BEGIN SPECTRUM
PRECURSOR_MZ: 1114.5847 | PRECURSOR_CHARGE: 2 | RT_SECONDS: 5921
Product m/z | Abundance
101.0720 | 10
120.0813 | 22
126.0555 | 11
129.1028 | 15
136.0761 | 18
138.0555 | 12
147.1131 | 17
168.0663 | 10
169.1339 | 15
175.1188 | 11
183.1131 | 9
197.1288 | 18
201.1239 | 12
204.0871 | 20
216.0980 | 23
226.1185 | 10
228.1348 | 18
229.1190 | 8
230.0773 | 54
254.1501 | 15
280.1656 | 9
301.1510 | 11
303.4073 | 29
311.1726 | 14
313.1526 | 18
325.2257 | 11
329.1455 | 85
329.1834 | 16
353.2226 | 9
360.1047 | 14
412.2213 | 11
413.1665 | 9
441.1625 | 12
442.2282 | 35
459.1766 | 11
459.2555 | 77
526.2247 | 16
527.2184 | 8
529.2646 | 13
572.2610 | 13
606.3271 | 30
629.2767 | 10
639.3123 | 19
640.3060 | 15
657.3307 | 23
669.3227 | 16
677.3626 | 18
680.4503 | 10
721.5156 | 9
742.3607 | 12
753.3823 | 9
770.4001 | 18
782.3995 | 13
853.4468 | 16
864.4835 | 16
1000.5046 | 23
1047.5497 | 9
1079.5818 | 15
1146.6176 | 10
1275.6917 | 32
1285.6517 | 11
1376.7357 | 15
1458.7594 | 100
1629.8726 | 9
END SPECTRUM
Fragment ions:
y1 +K 147.1131
y5 459.2555
y6 +F 606.3271
y7 +A 677.3626
y10 +QEL 1047.5497
y11 +V 1146.6176
y14 +PSQ 1458.7594
b2 +DN 230.0773
b3 +V 329.1455
b4 +I 442.2282
b5 +S 529.2646
b7 +QI 770.4001
y1-18 129.1028
y2-17 201.1239
b6-18 639.3123
b7-17 753.3823
a3 301.1510
SQ internal 216.0980
QV internal 228.1348
ISQ-18 internal 311.1726
PSQ internal 313.1526
ISQ internal 329.1834
PSQV internal 412.2213
PSQVQE internal 669.3227
imm(Q) 101.0720
imm(F) 120.0813
Candidates, best first:
  DNVISQIPSQVQELAFPGSAK: 0.99
Monoisotopic mass: 2227.1485 Da; Backbone bonds with an ion: 11 of 20; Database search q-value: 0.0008; Measured neutral mass: 2227.155 Da

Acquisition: The digest was prepared with trypsin. These are HCD spectra.